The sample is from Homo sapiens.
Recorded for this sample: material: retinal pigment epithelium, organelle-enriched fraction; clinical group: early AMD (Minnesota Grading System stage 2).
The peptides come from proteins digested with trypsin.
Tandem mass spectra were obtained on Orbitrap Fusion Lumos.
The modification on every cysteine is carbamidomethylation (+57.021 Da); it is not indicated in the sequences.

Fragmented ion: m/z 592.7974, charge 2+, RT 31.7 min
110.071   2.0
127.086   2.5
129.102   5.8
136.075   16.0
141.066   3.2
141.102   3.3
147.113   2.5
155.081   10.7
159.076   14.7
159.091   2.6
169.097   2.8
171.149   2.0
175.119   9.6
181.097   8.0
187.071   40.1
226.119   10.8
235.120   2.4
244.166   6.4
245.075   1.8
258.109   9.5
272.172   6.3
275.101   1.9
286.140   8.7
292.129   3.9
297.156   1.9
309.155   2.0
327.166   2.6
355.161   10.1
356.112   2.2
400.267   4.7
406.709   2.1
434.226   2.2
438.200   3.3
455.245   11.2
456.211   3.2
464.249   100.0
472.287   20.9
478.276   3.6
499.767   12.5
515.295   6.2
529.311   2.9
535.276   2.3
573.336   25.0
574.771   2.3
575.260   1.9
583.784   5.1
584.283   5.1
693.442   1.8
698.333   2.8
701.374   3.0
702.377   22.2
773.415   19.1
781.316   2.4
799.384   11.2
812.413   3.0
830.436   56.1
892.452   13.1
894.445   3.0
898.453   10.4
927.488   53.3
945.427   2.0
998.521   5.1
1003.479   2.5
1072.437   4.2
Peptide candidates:
  GEAPGAETPSLR, 99%
PTMs: none
Formula: C49H81N15O19
Calculated mass: 1183.5833 Da
Precursor error: -2.6 ppm
Bonds covered: 8 of 11
Taxon: Homo sapiens
Observed mass: 1183.580 Da
Matched peaks:
110.071   2.0 <?>
127.086   2.5 <internal-PG-CO>
129.102   5.8 <?>
136.075   16.0 <?>
141.066   3.2 <?>
141.102   3.3 <internal-AP-CO>
147.113   2.5 <?>
155.081   10.7 <internal-PG>
159.076   14.7 <a(2)>
159.091   2.6 <?>
169.097   2.8 <internal-AP>
171.149   2.0 <?>
175.119   9.6 <y(1)>
181.097   8.0 <?>
187.071   40.1 <b(2)>
226.119   10.8 <internal-APG>
235.120   2.4 <?>
244.166   6.4 <?>
245.075   1.8 <?>
258.109   9.5 <b(3)>
272.172   6.3 <?>
275.101   1.9 <?>
286.140   8.7 <internal-TPS>
292.129   3.9 <?>
297.156   1.9 <internal-APGA>
309.155   2.0 <?>
327.166   2.6 <a(4)>
355.161   10.1 <b(4)>
356.112   2.2 <?>
400.267   4.7 <?>
406.709   2.1 <?>
434.226   2.2 <?>
438.200   3.3 <?>
455.245   11.2 <y(9)-H2O^2>
456.211   3.2 <internal-PGAET>
464.249   100.0 <y(9)^2>
472.287   20.9 <y(4)>
478.276   3.6 <?>
499.767   12.5 <y(10)^2>
515.295   6.2 <?>
529.311   2.9 <?>
535.276   2.3 <?>
573.336   25.0 <y(5)>
574.771   2.3 <?>
575.260   1.9 <?>
583.784   5.1 <?>
584.283   5.1 <precursor-NH3^2>
693.442   1.8 <?>
698.333   2.8 <?>
701.374   3.0 <?>
702.377   22.2 <y(6)>
773.415   19.1 <y(7)>
781.316   2.4 <?>
799.384   11.2 <?>
812.413   3.0 <?>
830.436   56.1 <y(8)>
892.452   13.1 <?>
894.445   3.0 <?>
898.453   10.4 <?>
927.488   53.3 <y(9)>
945.427   2.0 <?>
998.521   5.1 <y(10)>
1003.479   2.5 <?>
1072.437   4.2 <?>